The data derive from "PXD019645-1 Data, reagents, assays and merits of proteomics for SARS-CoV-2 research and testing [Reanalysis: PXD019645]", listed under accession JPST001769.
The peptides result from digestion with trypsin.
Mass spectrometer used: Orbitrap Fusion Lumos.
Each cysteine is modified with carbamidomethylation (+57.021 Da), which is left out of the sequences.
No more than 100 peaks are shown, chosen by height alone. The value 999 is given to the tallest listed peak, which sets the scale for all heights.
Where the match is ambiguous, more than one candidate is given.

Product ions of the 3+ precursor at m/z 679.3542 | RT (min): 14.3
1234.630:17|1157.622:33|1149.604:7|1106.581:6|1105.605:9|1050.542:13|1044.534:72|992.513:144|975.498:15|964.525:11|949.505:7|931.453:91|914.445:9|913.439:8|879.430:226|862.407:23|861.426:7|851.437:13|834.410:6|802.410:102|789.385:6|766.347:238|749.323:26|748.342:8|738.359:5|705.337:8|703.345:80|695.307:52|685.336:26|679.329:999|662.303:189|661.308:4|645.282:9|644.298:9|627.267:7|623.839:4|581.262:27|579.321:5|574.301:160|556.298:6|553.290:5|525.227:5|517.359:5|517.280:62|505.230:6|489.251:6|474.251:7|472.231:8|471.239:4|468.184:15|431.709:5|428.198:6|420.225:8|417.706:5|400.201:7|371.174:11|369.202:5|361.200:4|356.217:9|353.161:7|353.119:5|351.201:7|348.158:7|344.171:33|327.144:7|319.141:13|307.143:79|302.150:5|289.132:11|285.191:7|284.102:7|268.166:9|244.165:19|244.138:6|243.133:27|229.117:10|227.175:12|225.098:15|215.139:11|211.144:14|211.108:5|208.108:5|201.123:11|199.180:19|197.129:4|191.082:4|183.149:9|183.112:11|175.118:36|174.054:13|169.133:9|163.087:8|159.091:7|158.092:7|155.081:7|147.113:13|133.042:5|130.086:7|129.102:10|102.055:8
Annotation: 102.055 = imm. E | 129.102 = y1-H2O | 130.086 = y1-NH3 | 133.042 = imm. C(cam) | 147.113 = y1 | 155.081 = int GP | 183.149 = int PL-CO | 199.180 = int LL-CO | 201.123 = int DL-CO | 211.144 = int PL | 215.139 = int LE-CO | 225.098 = b2 | 227.175 = int LL | 229.117 = int DL | 243.133 = int LE | 244.138 = int LE M+1 | 268.166 = int GPL | 289.132 = y2-H2O | 307.143 = y2 | 348.158 = b6++ | 353.161 = b3 | 356.217 = int LLE | 371.174 = int PLC | 420.225 = y3 | 428.198 = int GPLC | 431.709 = b8-NH3++ | 468.184 = b4 | 517.280 = y4 | 574.301 = y5 | 579.321 = y10++ | 581.262 = b5 | 685.336 = y6-H2O | 695.307 = b6 | 703.345 = y6 | 748.342 = b7-H2O | 749.323 = b7-NH3 | 766.347 = b7 | 802.410 = y7 | 851.437 = a8 | 861.426 = b8-H2O | 862.407 = b8-NH3 | 879.430 = b8 | 913.439 = y8-H2O | 914.445 = y8-H2O M+1 | 931.453 = y8 | 964.525 = a9 | 975.498 = b9-NH3 | 992.513 = b9 | 1044.534 = y9 | 1105.605 = b10 | 1157.622 = y10 | 1234.630 = b11
Leading candidate: SHQDLNALLLEVEGPLCK (99%)
PTMs: only the fixed ones
Chemical formula: C88H146N24O29S
Calculated mass: 2035.0408 Da
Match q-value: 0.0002
Observed mass: 2035.041 Da